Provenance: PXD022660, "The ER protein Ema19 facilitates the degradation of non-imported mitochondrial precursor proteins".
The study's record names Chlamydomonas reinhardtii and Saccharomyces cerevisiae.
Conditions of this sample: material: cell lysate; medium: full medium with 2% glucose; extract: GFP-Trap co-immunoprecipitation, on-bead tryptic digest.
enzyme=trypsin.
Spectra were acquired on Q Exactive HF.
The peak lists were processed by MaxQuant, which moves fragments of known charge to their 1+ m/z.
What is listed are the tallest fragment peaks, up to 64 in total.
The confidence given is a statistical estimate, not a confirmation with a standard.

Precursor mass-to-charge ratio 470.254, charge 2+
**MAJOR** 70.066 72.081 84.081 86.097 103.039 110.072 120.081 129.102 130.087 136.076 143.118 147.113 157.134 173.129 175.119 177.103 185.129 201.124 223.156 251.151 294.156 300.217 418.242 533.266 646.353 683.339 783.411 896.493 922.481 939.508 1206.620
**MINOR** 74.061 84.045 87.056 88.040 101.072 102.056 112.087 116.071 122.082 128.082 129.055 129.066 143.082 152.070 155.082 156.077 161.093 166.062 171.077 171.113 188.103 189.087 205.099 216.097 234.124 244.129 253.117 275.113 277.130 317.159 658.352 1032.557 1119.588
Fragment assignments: {"175.119": "y1 +R", "418.242": "y3 +KD", "533.266": "y4 +D", "646.353": "y5 +L", "783.411": "y6 +H", "294.156": "b2 +[+43.0058]-LH", "129.102": "a1", "939.508": "precursor", "84.081": "imm(K-NH3)", "86.097": "imm(L/I)", "88.040": "imm(D)", "110.072": "imm(H)", "112.087": "imm(R-NH3)"}
Rank 1: [+43.0058]-LHLDKDR
Assignment confidence: 0.90
Mods: carbamylation on the N-terminus | Molecular formula: C39H66N14O13 | Monoisotopic mass: 938.4934 Da | Backbone bonds with an ion: 5 of 6 | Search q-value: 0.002 | Neutral mass: 938.493 Da | Order taken from the database: K5-D6